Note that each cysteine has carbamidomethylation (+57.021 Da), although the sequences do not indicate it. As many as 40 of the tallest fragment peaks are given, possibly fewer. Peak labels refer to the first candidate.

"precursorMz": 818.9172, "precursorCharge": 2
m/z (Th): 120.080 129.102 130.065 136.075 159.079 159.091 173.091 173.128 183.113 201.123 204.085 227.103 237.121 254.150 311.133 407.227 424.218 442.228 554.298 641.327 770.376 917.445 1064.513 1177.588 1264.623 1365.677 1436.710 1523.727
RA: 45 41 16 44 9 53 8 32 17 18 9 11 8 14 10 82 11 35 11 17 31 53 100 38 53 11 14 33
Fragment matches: 120.080: immonium F, 129.102: y1-H2O, 136.075: immonium Y, 173.091: int AT, 173.128: a2, 183.113: b2-H2O, 201.123: b2, 254.150: b3-H2O, 407.227: y3, 442.228: b5-H2O, 554.298: y4, 641.327: y5, 770.376: y6, 917.445: y7, 1064.513: y8, 1177.588: y9, 1264.623: y10, 1365.677: y11, 1436.710: y12, 1523.727: y13
Candidate: ISATSIFFESFPYK 0.99
PTMs: none
Calculated mass: 1635.8185 Da
Precursor mass error: +0.8 ppm
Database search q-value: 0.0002
Observed mass: 1635.820 Da
Stretches of unproven order: P12-K14

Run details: Sample conditions: material: salivary glands (mature females); extract: soluble protein, trypsin digest. Digestion of the proteins employed trypsin. Analysis was carried out on Q Exactive Plus.